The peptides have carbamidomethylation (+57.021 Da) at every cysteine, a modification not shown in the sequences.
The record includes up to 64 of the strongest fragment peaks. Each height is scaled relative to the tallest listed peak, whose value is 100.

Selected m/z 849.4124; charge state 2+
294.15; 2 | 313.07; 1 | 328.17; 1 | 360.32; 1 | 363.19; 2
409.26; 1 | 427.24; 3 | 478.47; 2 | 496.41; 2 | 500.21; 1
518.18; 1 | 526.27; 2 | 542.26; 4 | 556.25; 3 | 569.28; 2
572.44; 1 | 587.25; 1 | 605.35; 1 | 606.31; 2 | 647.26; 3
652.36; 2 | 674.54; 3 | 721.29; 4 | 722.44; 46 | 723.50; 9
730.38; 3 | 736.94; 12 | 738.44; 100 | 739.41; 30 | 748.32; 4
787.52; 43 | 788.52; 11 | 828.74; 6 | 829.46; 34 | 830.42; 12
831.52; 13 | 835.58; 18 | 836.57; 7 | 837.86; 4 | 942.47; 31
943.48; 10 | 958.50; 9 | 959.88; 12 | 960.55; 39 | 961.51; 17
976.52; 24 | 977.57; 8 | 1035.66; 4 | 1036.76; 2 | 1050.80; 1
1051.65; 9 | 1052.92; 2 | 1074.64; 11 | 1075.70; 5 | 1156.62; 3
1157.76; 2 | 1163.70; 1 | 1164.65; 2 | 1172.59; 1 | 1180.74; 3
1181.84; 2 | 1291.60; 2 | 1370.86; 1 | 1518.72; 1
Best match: GAEEMETVIPVDVM(+15.99)R(+6.02) (99%)
Mods: oxidation on M14 and a heavy SILAC label on R15; Molecular formula: C64[13C]6H118N18O26S2; Error: -0.3 ppm; Share of listed intensity explained: 52%; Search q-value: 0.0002; Protein: Parkinson disease protein 7 (PARK7, Q99497); Order not shown by the fragments: G1-M5, V8-I9, P10-V11, M14-R15
Ions assigned:
  328.17 y2
  427.24 y3
  542.26 y4
  647.26 b6
  730.38 b7-H2O
  738.44 y6
  739.41 y6 13C
  748.32 b7
  829.46 b8-H2O
  830.42 b8-H2O 13C
  942.47 b9-H2O
  943.48 b9-H2O 13C
  960.55 b9
  961.51 b9 13C
  1051.65 y9
  1156.62 b11
  1157.76 b11 13C
  1180.74 y10
  1181.84 y10 13C

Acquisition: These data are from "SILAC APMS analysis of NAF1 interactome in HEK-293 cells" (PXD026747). Species sampled: Homo sapiens. Conditions of this sample: strain: Flp-In T-REx 293; material: cells; time: 3 h induction. The protease here was trypsin. Mass spectrometer: LTQ Orbitrap Elite. Fragments were measured at unit resolution, so match them within 0.5 m/z.